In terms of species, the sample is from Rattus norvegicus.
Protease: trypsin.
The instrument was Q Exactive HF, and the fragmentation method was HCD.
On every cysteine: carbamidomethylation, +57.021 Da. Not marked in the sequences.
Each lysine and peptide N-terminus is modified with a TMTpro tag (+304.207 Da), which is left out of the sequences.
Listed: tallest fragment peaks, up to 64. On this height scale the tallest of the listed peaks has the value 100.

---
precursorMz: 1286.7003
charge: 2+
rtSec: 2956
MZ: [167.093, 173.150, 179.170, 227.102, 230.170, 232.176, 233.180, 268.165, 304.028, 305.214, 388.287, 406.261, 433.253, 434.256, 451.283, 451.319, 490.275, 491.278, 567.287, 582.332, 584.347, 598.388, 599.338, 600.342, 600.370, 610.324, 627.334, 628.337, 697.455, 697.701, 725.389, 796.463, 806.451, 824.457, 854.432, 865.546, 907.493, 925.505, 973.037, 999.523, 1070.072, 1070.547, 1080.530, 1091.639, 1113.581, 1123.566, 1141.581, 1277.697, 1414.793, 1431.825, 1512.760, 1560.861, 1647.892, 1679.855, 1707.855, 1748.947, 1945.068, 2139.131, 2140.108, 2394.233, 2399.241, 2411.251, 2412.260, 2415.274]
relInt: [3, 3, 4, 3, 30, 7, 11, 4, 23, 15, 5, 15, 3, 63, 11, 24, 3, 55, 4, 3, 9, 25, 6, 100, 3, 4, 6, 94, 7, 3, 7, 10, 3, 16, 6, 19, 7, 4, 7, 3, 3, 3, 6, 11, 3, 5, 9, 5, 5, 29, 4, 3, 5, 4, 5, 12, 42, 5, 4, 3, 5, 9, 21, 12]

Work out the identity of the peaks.
227.102 internal-EP | 268.165 internal-PAV | 305.214 whole tag | 406.261 a1 | 434.256 b1 | 451.319 y1 | 491.278 b2 | 567.287 internal-PSRPE | 598.388 y2 | 600.342 a3 | 610.324 b3-H2O | 628.337 b3 | 697.455 y3 | 725.389 b4 | 796.463 a5 | 806.451 b5-H2O | 824.457 b5 | 854.432 b13(2+) | 865.546 y5 | 907.493 b6-H2O | 925.505 b6 | 973.037 y15(2+) | 1070.072 y17(2+) | 1091.639 y7 | 1113.581 a8 | 1123.566 b8-H2O | 1141.581 b8 | 1277.697 precursor-H2O(2+) | 1414.793 y10-NH3 | 1431.825 y10 | 1560.861 y11 | 1647.892 y12 | 1679.855 a13 | 1707.855 b13 | 1748.947 y13 | 1945.068 y15 | 2139.131 y17

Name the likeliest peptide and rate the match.
- EGHPVTSEPSRPEPAVFK (confidence 0.99)

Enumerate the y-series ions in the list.
y1, y2, y3, y5, y7, y10, y11, y12, y13, y15 and y17.